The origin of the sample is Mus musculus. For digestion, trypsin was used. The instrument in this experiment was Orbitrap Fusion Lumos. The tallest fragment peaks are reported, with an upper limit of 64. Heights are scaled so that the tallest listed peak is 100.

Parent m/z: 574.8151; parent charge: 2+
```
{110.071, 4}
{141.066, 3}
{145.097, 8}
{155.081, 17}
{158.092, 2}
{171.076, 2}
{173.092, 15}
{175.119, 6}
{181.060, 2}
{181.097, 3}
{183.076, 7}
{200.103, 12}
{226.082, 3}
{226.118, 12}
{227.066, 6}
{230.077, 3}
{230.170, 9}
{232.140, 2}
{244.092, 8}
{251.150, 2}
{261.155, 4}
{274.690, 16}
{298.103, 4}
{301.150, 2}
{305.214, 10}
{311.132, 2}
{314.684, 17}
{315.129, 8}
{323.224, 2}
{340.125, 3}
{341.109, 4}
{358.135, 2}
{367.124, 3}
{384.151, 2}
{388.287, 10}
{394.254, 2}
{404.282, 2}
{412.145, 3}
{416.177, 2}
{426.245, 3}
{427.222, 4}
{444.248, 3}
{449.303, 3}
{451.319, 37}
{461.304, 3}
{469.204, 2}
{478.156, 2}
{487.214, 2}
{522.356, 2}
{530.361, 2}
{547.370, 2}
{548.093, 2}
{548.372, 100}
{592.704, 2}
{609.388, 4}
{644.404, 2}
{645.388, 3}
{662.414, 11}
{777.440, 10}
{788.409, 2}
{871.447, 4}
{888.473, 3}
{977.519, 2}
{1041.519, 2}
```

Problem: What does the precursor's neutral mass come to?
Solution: 1147.616 Da, where the mass equals 2 times (m/z − 1.00728).

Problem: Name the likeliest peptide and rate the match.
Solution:
* ATAQDNPK[TMTpro] (prob. 0.99)

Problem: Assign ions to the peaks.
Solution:
145.10	a2
155.08	b2-H2O
173.09	b2
200.10	internal AQ
226.12	b3-H2O
230.08	internal DN
244.09	internal QD
301.15	internal TAQ
305.21	tag ion
315.13	internal AQD
358.14	internal QDN
416.18	internal TAQD
444.25	y5-H2O++
451.32	y1
469.20	b5-H2O
487.21	b5
530.36	y2-H2O
548.37	y2
644.40	y3-H2O
645.39	y3-NH3
662.41	y3
777.44	y4
888.47	y5-NH3

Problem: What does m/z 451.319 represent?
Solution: The identity of the m/z 451.319 peak is y1: the last residue (K), charge 1+.